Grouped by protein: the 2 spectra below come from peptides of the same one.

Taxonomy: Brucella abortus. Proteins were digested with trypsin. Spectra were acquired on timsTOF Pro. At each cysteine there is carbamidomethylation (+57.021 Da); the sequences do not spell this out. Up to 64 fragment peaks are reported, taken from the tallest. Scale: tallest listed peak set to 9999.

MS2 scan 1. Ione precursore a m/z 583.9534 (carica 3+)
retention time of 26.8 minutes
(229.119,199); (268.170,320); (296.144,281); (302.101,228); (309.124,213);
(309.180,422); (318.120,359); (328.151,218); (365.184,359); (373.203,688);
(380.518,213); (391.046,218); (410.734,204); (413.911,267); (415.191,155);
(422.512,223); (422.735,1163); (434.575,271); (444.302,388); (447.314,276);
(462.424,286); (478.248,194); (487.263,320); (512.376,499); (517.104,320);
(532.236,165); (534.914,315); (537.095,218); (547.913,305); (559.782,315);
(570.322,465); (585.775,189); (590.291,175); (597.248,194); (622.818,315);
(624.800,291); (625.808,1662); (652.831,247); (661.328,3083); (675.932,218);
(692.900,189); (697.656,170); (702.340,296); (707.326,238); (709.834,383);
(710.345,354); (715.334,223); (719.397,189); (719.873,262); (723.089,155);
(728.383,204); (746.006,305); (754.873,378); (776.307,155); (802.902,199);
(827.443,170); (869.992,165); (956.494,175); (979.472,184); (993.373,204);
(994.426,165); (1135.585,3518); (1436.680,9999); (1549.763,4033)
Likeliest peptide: EAIDADYQVEGDLRR, probability 0.99
Peaks accounted for: 229.119 int(ID); 302.101 int(DAD); 373.203 y(6)²⁺; 422.735 y(7)²⁺; 444.302 y(3); 478.248 y(8)-NH3²⁺; 559.782 y(9)-NH3²⁺; 597.248 b(6)-H2O; 625.808 y(10)²⁺; 661.328 y(11)²⁺; 709.834 y(12)-H2O²⁺; 827.443 y(7)-NH3; 1135.585 y(9); 1436.680 y(12); 1549.763 y(13)

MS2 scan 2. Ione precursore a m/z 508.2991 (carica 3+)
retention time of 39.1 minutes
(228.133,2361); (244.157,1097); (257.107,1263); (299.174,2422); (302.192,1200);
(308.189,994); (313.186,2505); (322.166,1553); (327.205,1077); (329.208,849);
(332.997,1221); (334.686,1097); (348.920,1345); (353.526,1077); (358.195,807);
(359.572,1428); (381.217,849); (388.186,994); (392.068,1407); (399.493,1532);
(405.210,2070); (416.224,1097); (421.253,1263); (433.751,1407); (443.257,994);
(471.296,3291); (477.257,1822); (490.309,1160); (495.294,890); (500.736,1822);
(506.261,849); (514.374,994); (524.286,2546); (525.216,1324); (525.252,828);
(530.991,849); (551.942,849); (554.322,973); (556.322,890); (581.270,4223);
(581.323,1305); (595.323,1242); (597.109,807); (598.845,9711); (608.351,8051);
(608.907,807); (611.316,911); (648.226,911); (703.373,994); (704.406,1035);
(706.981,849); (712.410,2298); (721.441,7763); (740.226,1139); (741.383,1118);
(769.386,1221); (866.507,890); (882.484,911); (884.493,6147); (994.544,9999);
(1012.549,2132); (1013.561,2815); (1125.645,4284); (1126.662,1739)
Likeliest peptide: VNIALQYIHGIGPK, probability 0.99
Peaks accounted for: 228.133 int(GIG); 299.174 int(NIA); 313.186 int(ALQ); 327.205 b(3); 381.217 b(4)-NH3; 471.296 y(5); 598.845 y(11)²⁺; 608.351 y(6); 704.406 y(7)-NH3; 712.410 y(13)²⁺; 721.441 y(7); 884.493 y(8); 1012.549 y(9); 1125.645 y(10)

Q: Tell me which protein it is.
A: Small ribosomal subunit protein uS13 (rpsM, Q57CT0).

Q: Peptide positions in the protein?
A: VNIALQYIHGIGPK (15-28), EAIDADYQVEGDLRR (58-72).

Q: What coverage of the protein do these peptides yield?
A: 29 of the 122 residues, or 24%.